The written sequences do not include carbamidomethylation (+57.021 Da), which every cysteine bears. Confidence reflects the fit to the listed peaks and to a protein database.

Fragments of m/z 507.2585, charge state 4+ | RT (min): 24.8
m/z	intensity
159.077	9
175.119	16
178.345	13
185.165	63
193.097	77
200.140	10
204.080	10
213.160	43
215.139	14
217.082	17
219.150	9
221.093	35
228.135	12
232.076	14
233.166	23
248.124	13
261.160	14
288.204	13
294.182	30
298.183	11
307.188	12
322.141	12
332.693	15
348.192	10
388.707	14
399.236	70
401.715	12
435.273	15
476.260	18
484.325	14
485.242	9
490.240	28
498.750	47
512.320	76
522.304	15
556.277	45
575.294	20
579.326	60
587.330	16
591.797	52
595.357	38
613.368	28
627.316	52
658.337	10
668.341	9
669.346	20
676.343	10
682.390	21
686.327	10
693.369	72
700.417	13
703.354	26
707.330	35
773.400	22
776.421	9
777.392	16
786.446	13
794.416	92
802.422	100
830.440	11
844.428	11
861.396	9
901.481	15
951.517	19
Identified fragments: 294.182 -> y2; 298.183 -> b5-H2O^2; 307.188 -> b5^2; 399.236 -> b3; 476.260 -> y9^2; 484.325 -> a4; 512.320 -> b4; 556.277 -> y10^2; 587.330 -> y5; 591.797 -> y11^2; 595.357 -> b5-H2O; 613.368 -> b5; 627.316 -> y12^2; 700.417 -> y6; 707.330 -> y13^2; 773.400 -> b6; 844.428 -> b7; 951.517 -> y9
Proposed peptide: RIEITCAACGGHLGHVFK
How sure: almost certain, 99%
Alternatives: n/a
Molecular formula: C87H140N28O24S2
Monoisotopic mass: 2025.0037 Da
Matched intensity: 34%
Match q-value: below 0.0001
Order taken from the database: R1-E3, G10-H12, G14-V16, F17-K18

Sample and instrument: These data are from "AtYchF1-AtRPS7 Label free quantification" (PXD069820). Sample source (organism): Arabidopsis thaliana. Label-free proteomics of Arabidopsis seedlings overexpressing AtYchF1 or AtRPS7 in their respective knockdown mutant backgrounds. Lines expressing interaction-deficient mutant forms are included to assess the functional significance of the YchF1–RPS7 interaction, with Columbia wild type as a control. The sample: material: whole seedlings; time: 11 days old. Enzyme: trypsin. MS/MS on Orbitrap Fusion Lumos, fragmentation by HCD.